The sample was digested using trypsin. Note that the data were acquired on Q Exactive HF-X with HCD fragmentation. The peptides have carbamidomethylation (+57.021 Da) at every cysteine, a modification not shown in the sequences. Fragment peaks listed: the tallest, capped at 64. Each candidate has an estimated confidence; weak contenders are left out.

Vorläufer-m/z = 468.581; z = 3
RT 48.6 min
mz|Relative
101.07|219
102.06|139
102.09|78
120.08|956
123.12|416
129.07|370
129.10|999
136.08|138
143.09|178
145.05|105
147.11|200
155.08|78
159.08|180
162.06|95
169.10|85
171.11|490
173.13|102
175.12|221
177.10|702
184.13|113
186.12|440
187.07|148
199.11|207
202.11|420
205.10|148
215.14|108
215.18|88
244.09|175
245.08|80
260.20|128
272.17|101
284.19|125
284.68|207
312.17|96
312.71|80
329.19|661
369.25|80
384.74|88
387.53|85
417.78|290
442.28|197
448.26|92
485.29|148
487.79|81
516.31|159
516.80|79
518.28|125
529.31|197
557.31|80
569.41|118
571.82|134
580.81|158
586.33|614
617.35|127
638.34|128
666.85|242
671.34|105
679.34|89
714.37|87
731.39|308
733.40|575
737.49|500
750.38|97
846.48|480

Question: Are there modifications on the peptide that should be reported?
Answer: No modifications to list.

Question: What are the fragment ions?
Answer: 175.12 y1, 272.17 y2, 329.19 y3, 442.28 y4, 529.31 y5, 586.33 y6, 733.40 y7, 846.48 y8, 487.79 y9^2, 516.31 y10^2, 638.34 y12^2, 666.85 y13^2, 129.07 b2, 244.09 b3, 671.34 b7, 312.17 y3-NH3, 571.82 y11-H2O^2, 101.07 a2, 102.06 imm E, 120.08 imm F

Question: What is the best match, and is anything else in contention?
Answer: AGDEGKLFGSIGPR, high

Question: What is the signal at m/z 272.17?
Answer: Assignment for m/z 272.17: y2, i.e. the last 2 residues (PR), charge 1+.

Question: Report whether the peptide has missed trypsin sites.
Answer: 1 in total, after K6.

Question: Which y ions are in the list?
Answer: y1, y2, y3, y4, y5, y6, y7, y8, y9, y10, y12 and y13.

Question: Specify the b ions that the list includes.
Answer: b2, b3 and b7.